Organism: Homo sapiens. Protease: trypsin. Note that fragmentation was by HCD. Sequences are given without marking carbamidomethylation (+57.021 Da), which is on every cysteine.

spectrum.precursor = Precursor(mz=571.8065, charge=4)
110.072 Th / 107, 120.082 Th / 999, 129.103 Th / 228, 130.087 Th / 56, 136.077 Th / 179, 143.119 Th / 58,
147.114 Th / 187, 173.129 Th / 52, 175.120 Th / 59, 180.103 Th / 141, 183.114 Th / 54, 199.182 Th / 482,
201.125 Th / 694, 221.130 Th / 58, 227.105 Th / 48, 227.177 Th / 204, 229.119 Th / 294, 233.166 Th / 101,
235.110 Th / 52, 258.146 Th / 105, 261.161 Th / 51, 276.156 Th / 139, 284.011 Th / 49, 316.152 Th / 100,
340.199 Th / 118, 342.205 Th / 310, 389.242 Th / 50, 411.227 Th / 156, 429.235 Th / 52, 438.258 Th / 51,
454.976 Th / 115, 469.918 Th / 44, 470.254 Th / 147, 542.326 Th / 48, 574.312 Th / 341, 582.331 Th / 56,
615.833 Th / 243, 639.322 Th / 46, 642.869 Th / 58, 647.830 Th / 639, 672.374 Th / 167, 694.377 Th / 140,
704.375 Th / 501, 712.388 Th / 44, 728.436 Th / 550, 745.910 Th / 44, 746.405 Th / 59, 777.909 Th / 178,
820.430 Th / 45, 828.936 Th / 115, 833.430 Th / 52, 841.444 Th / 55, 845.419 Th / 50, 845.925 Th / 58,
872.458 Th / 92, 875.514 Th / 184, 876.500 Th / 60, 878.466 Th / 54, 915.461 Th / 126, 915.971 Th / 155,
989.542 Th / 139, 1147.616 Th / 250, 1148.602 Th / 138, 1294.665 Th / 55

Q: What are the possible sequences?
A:
1. ILDLSSTFLM[+15.9949]GTNFPNKIEK	0.99

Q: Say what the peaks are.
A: 120.08 = imm. F, 129.10 = y1-H2O, 130.09 = y1-NH3, 147.11 = y1, 173.13 = internal-LS-CO, 183.11 = internal-LS-H2O, 199.18 = a2, 201.13 = internal-LS, 227.18 = b2, 229.12 = internal-LD, 233.17 = internal-FL-CO, 258.15 = y2-H2O, 261.16 = internal-FL, 276.16 = y2, 316.15 = internal-DLS, 340.20 = internal-PNK, 342.21 = b3, 389.24 = y3, 429.24 = internal-LDLS, 438.26 = y7++, 469.92 = y12+++, 542.33 = b5, 574.31 = y10++, 582.33 = internal-PNKIE, 615.83 = y11-CH4SO++, 639.32 = y11-NH3++, 647.83 = y11++, 672.37 = y12-CH4SO++, 704.38 = y12++, 712.39 = b7-H2O, 728.44 = y6, 745.91 = y13-CH4SO++, 746.41 = y13-CH4SO++ iso1, 777.91 = y13++, 875.51 = y7, 915.46 = y16++, 989.54 = y8, 1147.62 = y10, 1294.67 = y11

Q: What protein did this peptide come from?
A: Mitochondrial intermediate peptidase (MIPEP, Q99797), residues 212 to 231.

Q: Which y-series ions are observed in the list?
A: y1, y2, y3, y6, y7, y8, y10, y11, y12, y13 and y16.

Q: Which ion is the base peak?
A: It is imm. F at m/z 120.082: the immonium ion of phenylalanine.